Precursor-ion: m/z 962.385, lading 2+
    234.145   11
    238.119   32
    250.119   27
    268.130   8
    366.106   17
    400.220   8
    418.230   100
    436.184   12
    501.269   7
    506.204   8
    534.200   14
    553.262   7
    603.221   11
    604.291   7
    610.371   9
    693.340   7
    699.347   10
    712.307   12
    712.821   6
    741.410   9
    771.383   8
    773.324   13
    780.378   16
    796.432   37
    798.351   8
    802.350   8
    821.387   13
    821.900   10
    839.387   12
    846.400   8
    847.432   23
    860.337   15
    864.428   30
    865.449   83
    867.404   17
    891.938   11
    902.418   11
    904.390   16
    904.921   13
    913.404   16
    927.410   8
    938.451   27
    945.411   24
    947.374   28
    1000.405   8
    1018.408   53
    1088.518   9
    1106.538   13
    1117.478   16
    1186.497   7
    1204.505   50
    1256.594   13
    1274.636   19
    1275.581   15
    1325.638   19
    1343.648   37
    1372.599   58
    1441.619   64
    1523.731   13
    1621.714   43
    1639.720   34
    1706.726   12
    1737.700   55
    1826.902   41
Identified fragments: 234.145: y2, 366.106: internal PTS(+79.97), 400.220: y4-18, 418.230: y4, 501.269: y5-98, 534.200: internal PTS(+79.97)PA, 860.337: y8, 913.404: parent-98^2, 947.374: y9, 1000.405: y10-18, 1018.408: y10, 1106.538: y12-98, 1117.478: y11, 1186.497: y12-18, 1204.505: y12, 1274.636: y14-98, 1372.599: y14, 1441.619: y15-98, 1639.720: y17-98, 1737.700: y17
Rank 1: DAPTS(+79.97)PASVASSSST(+79.97)PSSK
ID confidence: uncertain
Other possibilities: DAPTS(+79.97)PASVAS(+79.97)SSSTPSSK [outside chance]; DAPT(+79.97)SPASVASSSST(+79.97)PSSK [outside chance]; DAPTS(+79.97)PASVASS(+79.97)SSTPSSK [outside chance]
Localization is not certain.
Taxon: Homo sapiens

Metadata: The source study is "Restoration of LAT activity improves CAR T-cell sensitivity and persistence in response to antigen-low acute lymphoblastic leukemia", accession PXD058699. The material is from Homo sapiens. Proteins were subjected to digestion with trypsin. Mass spectrometer: Q Exactive HF-X. Fragments with a clear isotope pattern were recalculated as singly charged ions.